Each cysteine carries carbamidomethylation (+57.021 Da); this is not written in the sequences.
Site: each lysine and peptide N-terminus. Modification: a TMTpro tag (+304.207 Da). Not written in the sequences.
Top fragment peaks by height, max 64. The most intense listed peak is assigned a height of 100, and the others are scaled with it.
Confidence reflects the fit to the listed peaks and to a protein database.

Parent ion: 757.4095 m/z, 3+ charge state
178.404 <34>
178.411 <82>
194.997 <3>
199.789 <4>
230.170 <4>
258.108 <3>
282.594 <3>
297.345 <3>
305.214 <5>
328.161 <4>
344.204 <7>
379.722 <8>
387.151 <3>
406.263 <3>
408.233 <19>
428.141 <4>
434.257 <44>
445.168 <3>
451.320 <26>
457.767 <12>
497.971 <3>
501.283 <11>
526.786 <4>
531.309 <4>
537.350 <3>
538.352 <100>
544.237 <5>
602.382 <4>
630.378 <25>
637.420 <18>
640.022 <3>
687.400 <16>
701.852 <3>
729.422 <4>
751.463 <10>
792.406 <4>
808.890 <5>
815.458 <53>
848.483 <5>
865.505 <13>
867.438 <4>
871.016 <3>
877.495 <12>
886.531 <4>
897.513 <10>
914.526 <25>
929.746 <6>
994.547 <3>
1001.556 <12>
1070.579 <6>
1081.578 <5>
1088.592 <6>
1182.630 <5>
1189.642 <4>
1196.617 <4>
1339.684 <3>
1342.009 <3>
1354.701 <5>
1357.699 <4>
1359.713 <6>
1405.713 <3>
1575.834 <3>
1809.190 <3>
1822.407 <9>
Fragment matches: y1 = 451.320 | y2 = 538.352 | y3 = 637.420 | y4 = 751.463 | y5 = 865.505 | y6 = 994.547 | y7 = 1081.578 | y8 = 1182.630 | y13^2 = 792.406 | b1 = 434.257 | b2 = 531.309 | b3 = 630.378 | b4 = 687.400 | b6 = 815.458 | b7 = 914.526 | b8 = 1001.556 | b9 = 1088.592 | b10 = 1189.642 | b12 = 1405.713 | y5-NH3 = 848.483 | b9-H2O = 1070.579 | a1 = 406.263 | a3 = 602.382 | a7 = 886.531 | NNV internal = 328.161 | SENN internal = 445.168 | whole tag = 305.214
Top hit: EPVGAGVSSTSENNVSK
Estimated probability: 0.99
Modified residues: only the fixed ones
Theoretical neutral mass: 2269.2047 Da
Precursor error: +0.9 ppm
Taxon: Homo sapiens
Precursor neutral mass: 2269.207 Da
Residues the ladder does not order: A5-G6

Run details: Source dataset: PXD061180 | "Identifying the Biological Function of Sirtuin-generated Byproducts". Origin (species): Homo sapiens. Experimental condition: strain: HCT116; material: cell lysate; extract: soluble fraction after 48-58 °C heat gradient; multiplexed treatments: water control, O-acetyl-ADP-ribose, ADP-ribose, nicotinamide, NAD, AMP (1 mM each). The proteins had been digested by trypsin. The fragmentation method was HCD, and the measurements were made on Orbitrap Fusion Lumos.